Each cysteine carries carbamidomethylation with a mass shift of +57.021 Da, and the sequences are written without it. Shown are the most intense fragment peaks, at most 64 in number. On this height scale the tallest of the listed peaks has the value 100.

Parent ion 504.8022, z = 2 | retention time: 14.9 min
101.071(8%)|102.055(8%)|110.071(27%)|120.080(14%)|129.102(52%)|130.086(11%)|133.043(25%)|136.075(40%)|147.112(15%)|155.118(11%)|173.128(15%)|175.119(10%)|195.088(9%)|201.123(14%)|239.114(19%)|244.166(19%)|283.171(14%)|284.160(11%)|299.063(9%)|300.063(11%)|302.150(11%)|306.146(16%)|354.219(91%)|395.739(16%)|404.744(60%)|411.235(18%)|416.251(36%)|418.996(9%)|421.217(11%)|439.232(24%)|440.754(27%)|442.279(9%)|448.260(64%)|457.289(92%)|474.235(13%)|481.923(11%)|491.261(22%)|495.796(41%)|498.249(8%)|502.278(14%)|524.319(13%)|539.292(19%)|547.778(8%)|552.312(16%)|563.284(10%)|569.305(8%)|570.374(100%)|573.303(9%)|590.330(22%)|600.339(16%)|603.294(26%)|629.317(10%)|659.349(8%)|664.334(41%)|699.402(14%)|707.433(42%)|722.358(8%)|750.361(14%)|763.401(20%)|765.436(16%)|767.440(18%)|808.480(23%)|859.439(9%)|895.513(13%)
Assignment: LSTHLGRPK - confident
Chemical formula: C44H77N15O12 | Monoisotopic mass: 1007.5876 Da | Share of listed intensity explained: 58% | Cleavages seen: 7 of 8 | Observed mass: 1007.590 Da
Peaks accounted for: 110.071 -> Imm-H, 129.102 -> y1-H2O, 130.086 -> y1-NH3, 147.112 -> y1, 173.128 -> a2, 201.123 -> b2, 239.114 -> internal TH, 244.166 -> y2, 284.160 -> b3-H2O, 354.219 -> y6^2+, 395.739 -> y7-H2O^2+, 404.744 -> y7^2+, 411.235 -> a4, 421.217 -> b4-H2O, 439.232 -> b4, 448.260 -> y8^2+, 457.289 -> y4, 495.796 -> p-H2O^2+, 524.319 -> a5, 552.312 -> b5, 570.374 -> y5, 707.433 -> y6, 765.436 -> b7, 808.480 -> y7, 895.513 -> y8

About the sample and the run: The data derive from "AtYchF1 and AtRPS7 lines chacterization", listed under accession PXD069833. Sample organism: Arabidopsis thaliana. Conditions of this sample: material: whole seedlings; time: 11 days old. Digestion enzyme: trypsin. Acquisition details: instrument Orbitrap Fusion Lumos, fragmentation HCD.